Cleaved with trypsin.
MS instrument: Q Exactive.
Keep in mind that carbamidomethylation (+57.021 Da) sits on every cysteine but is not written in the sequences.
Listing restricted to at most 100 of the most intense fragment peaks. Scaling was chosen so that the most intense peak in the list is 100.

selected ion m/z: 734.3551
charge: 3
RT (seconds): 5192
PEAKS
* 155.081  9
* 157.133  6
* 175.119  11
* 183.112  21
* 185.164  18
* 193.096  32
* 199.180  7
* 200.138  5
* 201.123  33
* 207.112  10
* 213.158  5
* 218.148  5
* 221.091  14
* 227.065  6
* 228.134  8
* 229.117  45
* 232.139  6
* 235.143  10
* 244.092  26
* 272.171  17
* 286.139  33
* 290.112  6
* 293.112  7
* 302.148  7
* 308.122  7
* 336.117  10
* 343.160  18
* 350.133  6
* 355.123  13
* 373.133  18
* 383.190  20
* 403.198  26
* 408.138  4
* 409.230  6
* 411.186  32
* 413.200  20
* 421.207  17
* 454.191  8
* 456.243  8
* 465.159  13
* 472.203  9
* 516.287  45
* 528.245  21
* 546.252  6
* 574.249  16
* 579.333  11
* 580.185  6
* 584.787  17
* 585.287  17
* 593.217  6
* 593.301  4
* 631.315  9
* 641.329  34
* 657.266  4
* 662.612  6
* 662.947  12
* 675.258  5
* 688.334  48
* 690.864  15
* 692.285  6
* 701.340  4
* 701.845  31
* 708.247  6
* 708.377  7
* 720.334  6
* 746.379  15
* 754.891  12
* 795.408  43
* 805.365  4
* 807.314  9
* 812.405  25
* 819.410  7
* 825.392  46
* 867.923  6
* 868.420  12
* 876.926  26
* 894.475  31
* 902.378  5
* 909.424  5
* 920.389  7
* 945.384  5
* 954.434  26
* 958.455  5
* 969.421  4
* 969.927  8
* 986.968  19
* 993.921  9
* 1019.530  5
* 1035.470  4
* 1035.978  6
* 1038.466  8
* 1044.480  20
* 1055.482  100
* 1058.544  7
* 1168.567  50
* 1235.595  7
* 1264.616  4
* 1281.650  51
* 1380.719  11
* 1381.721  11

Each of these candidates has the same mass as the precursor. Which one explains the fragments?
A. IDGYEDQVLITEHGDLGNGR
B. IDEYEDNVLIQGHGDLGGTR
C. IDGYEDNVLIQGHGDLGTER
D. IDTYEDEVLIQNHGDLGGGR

The answer is A. Count of matched b and y ions: 25 for A, 5 for B, 10 for C and 6 for D.

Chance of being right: 99%
Fragment ions:
1055.48  y10
1281.65  y12
1168.57  y11
688.33  y7
825.39  y8
516.29  y5
229.12  b2
641.33  y12++
286.14  b3
201.12  a2
193.10  internal-GY-CO
954.43  y9
876.93  y16++
244.09  internal-DQ
812.41  y15++
528.25  y10++
413.20  y8++
1044.48  y19++
986.97  y18++
373.13  internal-EDQ
343.16  internal-DQV
185.16  internal-VL-CO
585.29  y11++ iso1
584.79  y11++
690.86  y13++
746.38  y14-NH3++
221.09  internal-GY
465.16  internal-DGYE
355.12  internal-EDQ-H2O
868.42  y16-NH3++
754.89  y14++
1381.72  y13 iso1
1380.72  y13
175.12  y1
336.12  internal-DGY
472.20  internal-EDQV
631.32  y6
456.24  internal-DQVL
228.13  internal-QV
920.39  b8
293.11  internal-YE
867.92  y16-H2O++
1035.98  y19-H2O++ iso1
350.13  internal-GYE
232.14  y2
958.46  y17++
213.16  internal-VL
200.14  internal-QV-CO
902.38  b8-H2O
675.26  b6-H2O
408.14  internal-YED
1035.47  y19-H2O++
1264.62  y12-NH3